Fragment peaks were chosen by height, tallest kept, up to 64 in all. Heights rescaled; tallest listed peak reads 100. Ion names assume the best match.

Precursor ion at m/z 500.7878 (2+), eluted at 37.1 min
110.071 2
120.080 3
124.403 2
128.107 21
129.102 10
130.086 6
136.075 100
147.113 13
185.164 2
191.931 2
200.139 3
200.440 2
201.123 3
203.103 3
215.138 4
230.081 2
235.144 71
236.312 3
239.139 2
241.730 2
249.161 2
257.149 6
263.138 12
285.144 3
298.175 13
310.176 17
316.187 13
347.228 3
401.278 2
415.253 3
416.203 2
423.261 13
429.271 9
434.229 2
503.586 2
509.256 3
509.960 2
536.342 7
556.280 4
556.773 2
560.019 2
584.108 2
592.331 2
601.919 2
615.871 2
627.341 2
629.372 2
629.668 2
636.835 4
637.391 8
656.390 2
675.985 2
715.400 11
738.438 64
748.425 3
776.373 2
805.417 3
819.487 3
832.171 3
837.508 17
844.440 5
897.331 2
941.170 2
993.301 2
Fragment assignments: y1+ = 147.113 | y2+ = 310.176 | y3+ = 423.261 | y4+ = 536.342 | y5+ = 637.391 | y6+ = 738.438 | y7+ = 837.508 | b2+ = 263.138 | y1-H2O+ = 129.102 | y1-NH3+ = 130.086 | y7-H2O+ = 819.487 | a2+ = 235.144 | int VT = 201.123 | int TT = 203.103 | int TL = 215.138 | int TTL-H2O = 298.175 | int TTL = 316.187 | int VTTL = 415.253 | int TTLL = 429.271 | imm Y = 136.075
Candidate: YVTTLLYK (high)
PTMs: none | Molecular formula: C49H77N9O13 | Share of listed intensity explained: 75% | Bonds covered: 7 of 7 | Precursor neutral mass: 999.561 Da | Residues whose order the peaks leave open: none

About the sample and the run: Species of origin: Homo sapiens. Peptides were produced with trypsin as the protease. Fragmentation was carried out by HCD.